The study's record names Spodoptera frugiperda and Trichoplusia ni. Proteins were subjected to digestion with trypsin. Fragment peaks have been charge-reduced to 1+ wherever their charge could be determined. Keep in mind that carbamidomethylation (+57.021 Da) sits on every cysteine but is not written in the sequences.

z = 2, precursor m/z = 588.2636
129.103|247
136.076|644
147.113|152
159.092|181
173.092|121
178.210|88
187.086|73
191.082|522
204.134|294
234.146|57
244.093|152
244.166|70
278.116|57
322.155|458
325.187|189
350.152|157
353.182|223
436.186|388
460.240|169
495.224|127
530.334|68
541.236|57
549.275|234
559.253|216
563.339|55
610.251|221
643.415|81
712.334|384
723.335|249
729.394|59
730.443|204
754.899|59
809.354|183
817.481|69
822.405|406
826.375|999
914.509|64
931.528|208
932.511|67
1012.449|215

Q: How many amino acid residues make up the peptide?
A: Number of residues: 8.

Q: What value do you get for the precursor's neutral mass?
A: That works out to 1174.513 Da: (m/z − 1.00728) × 2.

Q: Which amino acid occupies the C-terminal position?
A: K (lysine).

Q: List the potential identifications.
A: YWNYICEK (prob. 0.99)

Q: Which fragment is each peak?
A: 826.375 is y6, 136.076 is imm. Y, 322.155 is a2, 436.186 is y3, 712.334 is y5, 129.103 is y1-H2O, 549.275 is y4, 1012.449 is y7, 809.354 is y6-NH3, 159.092 is imm. W, 350.152 is b2, 147.113 is y1, 278.116 is internal NY

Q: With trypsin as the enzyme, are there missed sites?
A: Missed cleavages: none.

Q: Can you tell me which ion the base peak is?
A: That peak, m/z 826.375, is y6: the last 6 residues (NYICEK), charge 1+.